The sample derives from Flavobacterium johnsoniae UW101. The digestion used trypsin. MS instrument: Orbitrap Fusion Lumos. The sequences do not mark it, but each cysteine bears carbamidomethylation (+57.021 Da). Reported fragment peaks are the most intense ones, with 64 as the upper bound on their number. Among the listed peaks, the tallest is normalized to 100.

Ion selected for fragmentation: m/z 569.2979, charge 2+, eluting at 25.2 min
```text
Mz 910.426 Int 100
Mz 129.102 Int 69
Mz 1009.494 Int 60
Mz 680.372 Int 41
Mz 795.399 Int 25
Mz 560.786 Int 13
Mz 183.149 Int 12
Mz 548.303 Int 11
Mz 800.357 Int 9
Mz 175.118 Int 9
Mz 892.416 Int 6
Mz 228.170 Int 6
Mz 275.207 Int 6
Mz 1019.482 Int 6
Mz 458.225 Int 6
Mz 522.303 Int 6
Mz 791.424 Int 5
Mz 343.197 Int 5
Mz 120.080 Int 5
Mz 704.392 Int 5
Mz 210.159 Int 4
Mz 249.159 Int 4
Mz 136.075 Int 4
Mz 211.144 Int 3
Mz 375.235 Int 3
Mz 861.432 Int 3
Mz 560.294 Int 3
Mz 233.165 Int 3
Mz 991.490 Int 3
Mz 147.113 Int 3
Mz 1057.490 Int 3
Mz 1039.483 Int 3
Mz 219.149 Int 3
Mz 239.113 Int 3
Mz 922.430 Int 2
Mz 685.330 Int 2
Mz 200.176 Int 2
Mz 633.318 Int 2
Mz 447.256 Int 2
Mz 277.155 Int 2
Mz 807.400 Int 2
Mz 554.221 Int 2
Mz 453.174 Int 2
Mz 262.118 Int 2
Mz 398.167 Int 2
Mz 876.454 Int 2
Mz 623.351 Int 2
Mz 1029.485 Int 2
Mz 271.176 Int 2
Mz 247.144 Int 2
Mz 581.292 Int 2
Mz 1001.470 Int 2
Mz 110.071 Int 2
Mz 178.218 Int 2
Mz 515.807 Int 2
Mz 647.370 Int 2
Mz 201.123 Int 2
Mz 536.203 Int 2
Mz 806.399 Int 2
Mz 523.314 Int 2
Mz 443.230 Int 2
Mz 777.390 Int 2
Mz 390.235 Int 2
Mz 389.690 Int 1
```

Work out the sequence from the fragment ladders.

The precursor sits at m/z 569.2979 with charge 2+, so the neutral mass is 1136.581 Da.

y series (read from the C-terminus; start 19.018, water plus a proton):
y1 175.118: +156.100 = R
y3 375.235: +200.117 = a gap consistent with L/I + S, or T + V
y4 522.303: +147.068 = F
y5 623.351: +101.048 = T
y6 680.372: +57.021 = G
y7 795.399: +115.027 = D
y8 910.426: +115.027 = D
y9 1009.494: +99.068 = V
Delta mass, final y ion to intact peptide (MH+): 128.09 = K

Reading from the N-terminal end, the b series starts at a proton (1.007):
b2 228.170: +227.163 = a gap consistent with K + V
b3 343.197: +115.027 = D
b4 458.225: +115.028 = D

Putting the steps together: KVDDGTF[200.117 Da]R. This is not a full sequence.

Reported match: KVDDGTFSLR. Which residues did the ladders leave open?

Gap 200.117 -> SL (200.116)
Its calculated mass is 1136.583 Da, and the precursor gives 1136.581.

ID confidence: 99%
Peak assignments:
mz,ion
175.118,y1
375.235,y3
522.303,y4
623.351,y5
680.372,y6
795.399,y7
910.426,y8
1009.494,y9
228.170,b2
343.197,b3
458.225,b4
271.176,y2-17
777.390,y7-18
389.690,y7-17^2+
892.416,y8-18
991.490,y9-18
210.159,b2-18
211.144,b2-17
200.176,a2
560.294,parent-18^2+
560.786,parent-17^2+
201.123,internal SL
120.080,immonium F